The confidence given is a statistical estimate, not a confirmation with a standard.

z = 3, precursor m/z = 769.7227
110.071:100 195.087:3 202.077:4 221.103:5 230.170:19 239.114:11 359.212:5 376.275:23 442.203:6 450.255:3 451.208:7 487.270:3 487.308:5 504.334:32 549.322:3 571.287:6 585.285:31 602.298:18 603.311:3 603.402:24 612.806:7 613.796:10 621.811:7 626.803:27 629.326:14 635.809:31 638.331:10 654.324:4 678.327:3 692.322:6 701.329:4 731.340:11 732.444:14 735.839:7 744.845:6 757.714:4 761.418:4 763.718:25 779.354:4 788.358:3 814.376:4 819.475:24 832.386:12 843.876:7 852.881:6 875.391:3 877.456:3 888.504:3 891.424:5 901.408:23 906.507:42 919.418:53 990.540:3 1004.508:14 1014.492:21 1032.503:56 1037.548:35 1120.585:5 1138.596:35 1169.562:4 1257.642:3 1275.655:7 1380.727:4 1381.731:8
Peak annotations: 110.071 -> immonium H | 221.103 -> internal HT-H2O | 230.170 -> intact tag | 239.114 -> internal HT | 359.212 -> b1+ | 376.275 -> y1+ | 487.270 -> b2+ | 487.308 -> y2-NH3+ | 504.334 -> y2+ | 585.285 -> b8++ | 602.298 -> b3+ | 603.402 -> y3+ | 626.803 -> b9-H2O++ | 629.326 -> y9-H2O++ | 635.809 -> b9++ | 638.331 -> y9++ | 692.322 -> b10-H2O++ | 701.329 -> b10++ | 731.340 -> b4+ | 732.444 -> y4+ | 735.839 -> b11-H2O++ | 744.845 -> b11++ | 763.718 -> precursor-H2O+++ | 779.354 -> b12-H2O++ | 788.358 -> b12++ | 814.376 -> b5-H2O+ | 819.475 -> y5+ | 832.386 -> b5+ | 843.876 -> b13-H2O++ | 852.881 -> b13++ | 888.504 -> y6-H2O+ | 891.424 -> a6+ | 901.408 -> b6-H2O+ | 906.507 -> y6+ | 919.418 -> b6+ | 1004.508 -> a7+ | 1014.492 -> b7-H2O+ | 1032.503 -> b7+ | 1037.548 -> y7+ | 1120.585 -> y8-H2O+ | 1138.596 -> y8+ | 1169.562 -> b8+ | 1257.642 -> y9-H2O+ | 1275.655 -> y9+
Likeliest peptide: [TMT6plex]-EQDETSIHTMSSEVQK[TMT6plex]
Confidence: almost certain
Matched intensity: 89%; Backbone bonds with an ion: 15 of 15; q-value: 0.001; Measured neutral mass: 2306.146 Da

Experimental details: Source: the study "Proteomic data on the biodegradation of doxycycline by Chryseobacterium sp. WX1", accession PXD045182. Biological source: Chryseobacterium sp. P567. Sample details: strain: WX1; material: cells; time: 24 h; medium: doxycycline degradation medium. The digestion used trypsin. Acquisition: HCD on Orbitrap Exploris 480.